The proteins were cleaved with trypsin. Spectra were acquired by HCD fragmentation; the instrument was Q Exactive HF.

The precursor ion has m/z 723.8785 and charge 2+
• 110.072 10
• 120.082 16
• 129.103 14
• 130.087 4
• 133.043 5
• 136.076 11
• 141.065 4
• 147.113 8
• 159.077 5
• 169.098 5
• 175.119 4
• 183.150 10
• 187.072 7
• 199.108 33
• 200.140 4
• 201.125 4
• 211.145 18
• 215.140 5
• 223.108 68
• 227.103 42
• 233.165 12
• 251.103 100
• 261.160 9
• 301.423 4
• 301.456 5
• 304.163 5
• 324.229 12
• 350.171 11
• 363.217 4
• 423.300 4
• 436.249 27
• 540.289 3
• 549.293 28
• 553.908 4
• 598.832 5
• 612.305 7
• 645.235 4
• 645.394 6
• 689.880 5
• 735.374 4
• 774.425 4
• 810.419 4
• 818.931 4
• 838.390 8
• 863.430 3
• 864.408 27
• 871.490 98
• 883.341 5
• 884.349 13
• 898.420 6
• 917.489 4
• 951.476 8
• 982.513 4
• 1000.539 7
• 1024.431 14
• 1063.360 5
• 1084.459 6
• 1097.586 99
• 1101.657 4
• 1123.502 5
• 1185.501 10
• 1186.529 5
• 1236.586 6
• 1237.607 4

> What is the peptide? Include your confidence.
#1 SYVPEPENSALLK, very strong

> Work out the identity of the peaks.
251.103 b2; 1097.586 y10; 871.490 y8; 223.108 a2; 227.103 int PE; 199.108 int PE-CO; 549.293 y10++; 436.249 y8++; 129.103 y1-H2O; 136.076 imm Y; 350.171 b3; 147.113 y1; 1000.539 y9; 645.394 y6; 159.077 int SA; 598.832 y11++; 141.065 int SA-H2O; 982.513 y9-H2O; 130.087 y1-NH3; 540.289 y10-H2O++

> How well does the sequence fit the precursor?
The mass error is +1.5 ppm, as the calculated m/z is 723.8774.